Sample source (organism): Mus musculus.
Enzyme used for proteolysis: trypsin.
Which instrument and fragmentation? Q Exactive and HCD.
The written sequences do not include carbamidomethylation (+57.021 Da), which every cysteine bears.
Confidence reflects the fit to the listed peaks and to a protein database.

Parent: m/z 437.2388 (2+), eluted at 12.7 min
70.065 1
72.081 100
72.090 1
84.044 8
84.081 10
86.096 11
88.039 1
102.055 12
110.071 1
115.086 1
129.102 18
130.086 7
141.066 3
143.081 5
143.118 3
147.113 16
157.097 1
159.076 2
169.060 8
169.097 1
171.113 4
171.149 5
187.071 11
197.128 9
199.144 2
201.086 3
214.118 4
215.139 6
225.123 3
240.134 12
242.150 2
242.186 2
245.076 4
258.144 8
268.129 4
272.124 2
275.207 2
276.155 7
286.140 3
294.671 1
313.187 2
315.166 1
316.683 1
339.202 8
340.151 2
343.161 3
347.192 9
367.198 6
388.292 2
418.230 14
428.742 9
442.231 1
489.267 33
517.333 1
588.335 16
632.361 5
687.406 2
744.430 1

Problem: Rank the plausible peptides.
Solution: EGVVAAAEK (firm)

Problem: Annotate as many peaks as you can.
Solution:
ion	m/z
y1	147.113
y2	276.155
y3	347.192
y4	418.230
y5	489.267
y6	588.335
y6²⁺	294.671
y7	687.406
y8	744.430
b2	187.071
b3	286.140
y1-H2O	129.102
y1-NH3	130.086
b2-H2O	169.060
b3-H2O	268.129
b4-H2O	367.198
a1	102.055
a2	159.076
a3	258.144
int(AA-CO)	115.086
int(AA)	143.081
int(VA-CO)	143.118
int(GV)	157.097
int(VA)	171.113
int(VV-CO)	171.149
int(VV)	199.144
int(AE)	201.086
int(AAA)	214.118
int(VAA)	242.150
int(AAE)	272.124
int(VAAA)	313.187
int(AAAE)	343.161
imm. V	72.081
imm. E-H2O	84.044
imm. K-NH3	84.081

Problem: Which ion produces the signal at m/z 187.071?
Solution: The ion b2 accounts for m/z 187.071: the first 2 residues (EG), charge 1+.

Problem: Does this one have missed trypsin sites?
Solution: None present.